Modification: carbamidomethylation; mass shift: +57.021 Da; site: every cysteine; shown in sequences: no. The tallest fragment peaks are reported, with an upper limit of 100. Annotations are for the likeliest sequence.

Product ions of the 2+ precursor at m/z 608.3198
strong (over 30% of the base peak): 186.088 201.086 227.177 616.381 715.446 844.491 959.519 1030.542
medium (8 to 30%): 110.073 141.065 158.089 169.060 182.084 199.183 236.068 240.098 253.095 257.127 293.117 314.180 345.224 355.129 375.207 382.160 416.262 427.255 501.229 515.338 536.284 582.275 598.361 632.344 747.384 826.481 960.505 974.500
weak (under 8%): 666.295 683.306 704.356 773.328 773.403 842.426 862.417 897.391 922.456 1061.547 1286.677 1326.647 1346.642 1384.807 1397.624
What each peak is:
y6	616.381
y7	715.446
y9	959.519
b2	186.088
y10	1030.542
y8	844.491
y4	416.262
y3	345.224
b2-NH3	169.060
b3-NH3	240.098
b3	257.127
b4-NH3	355.129
y5	515.338
y6-H2O	598.361
y8-H2O	826.481
b7-H2O	683.306
Leading candidate: ANADEVTVAGLR (confident, 99%)
Mods: none
Formula: C50H86N16O19
Error: -0.4 ppm
Share of listed intensity explained: 56%
Backbone bonds with an ion: 8 of 11
Protein: DNA ligase 1 (LOC101494073, A0A1S2Y8K7)
Residues: 168-179
Organism: Cicer arietinum
Measured neutral mass: 1214.625 Da

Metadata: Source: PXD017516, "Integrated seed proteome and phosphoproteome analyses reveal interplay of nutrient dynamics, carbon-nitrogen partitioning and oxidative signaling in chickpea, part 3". Sample source (organism): Cicer arietinum. The sample was digested using trypsin. Instrument for these spectra: TripleTOF 6600.